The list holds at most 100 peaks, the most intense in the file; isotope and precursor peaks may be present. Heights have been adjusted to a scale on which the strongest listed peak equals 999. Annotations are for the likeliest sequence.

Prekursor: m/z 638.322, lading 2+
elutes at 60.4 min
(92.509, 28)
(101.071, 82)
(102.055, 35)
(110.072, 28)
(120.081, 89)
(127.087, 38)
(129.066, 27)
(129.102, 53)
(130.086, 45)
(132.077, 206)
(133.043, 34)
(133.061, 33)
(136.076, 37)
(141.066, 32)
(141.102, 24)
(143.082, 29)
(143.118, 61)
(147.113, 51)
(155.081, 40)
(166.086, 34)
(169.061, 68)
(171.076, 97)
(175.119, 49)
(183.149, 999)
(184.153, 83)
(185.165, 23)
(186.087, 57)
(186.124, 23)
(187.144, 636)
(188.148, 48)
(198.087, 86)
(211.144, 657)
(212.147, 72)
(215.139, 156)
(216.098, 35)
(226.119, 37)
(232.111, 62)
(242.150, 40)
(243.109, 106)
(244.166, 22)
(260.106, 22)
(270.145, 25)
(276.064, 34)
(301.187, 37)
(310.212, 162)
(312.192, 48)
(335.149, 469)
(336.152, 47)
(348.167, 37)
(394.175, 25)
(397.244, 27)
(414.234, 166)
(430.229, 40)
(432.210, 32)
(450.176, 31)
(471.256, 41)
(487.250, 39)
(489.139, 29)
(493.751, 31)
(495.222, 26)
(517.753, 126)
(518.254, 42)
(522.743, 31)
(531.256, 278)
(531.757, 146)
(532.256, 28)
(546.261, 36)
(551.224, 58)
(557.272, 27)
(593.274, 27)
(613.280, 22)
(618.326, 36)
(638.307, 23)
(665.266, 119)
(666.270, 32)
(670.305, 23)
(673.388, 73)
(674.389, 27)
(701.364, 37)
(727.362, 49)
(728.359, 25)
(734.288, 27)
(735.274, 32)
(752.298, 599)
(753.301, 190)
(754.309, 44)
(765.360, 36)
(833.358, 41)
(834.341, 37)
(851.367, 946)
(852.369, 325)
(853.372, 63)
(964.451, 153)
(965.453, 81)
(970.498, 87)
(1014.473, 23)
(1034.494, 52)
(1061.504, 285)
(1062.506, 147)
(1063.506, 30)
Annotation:
ion	m/z
y1 +R	175.12
y2 +C(cam)	335.15
y3 +D	450.18
y4 +T	551.22
y5 +N	665.27
y6 +S	752.30
y7 +V	851.37
y8 +I	964.45
y9 +P	1061.50
y9^2	531.26
b2 +TL	215.14
b3 +P	312.19
y6-H2O	734.29
y6-NH3	735.27
y7-H2O	833.36
y7-NH3	834.34
y9-NH3^2	522.74
a2	187.14
int. LP-CO	183.15
int. NT-H2O	198.09
int. LP	211.14
int. NT	216.10
int. DC(cam)	276.06
int. PIV	310.21
int. PIVS	397.24
int. IVSN	414.23
immonium C(cam)	133.04
int. LP-CO+i	184.15
a2+i	188.15
int. LP+i	212.15
y2+i	336.15
y9^2+i	531.76
y9^2+2i	532.26
y5+i	666.27
y6+i	753.30
y6+2i	754.31
y7+i	852.37
y7+2i	853.37
y8+i	965.45
y9+i	1062.51
y9+2i	1063.51
Sequence: TLPIVSNTDC(cam)R [99%]
Modifications: carbamidomethylation on C10 | Calculated mass: 1274.6289 Da | Explained intensity: 74% | Protein's organism: Bos taurus | Order not shown by the fragments: T1-L2

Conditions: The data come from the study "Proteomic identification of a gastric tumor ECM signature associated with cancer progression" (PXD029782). Taxonomy: Homo sapiens. The study characterizes the extracellular matrix proteome of human gastric mucosa to find ECM remodeling linked to gastric cancer. Tissue from nine gastric adenocarcinoma patients (tumor, normal mucosa about 1 cm away and normal mucosa about 5 cm away) was decellularized and analysed by label-free quantitative proteomics. The sample: material: normal distant gastric mucosa ECM (decellularized); clinical group: gastric adenocarcinoma patient. Digest: trypsin. Mass spectrometer: Q Exactive. Fragmentation method: HCD.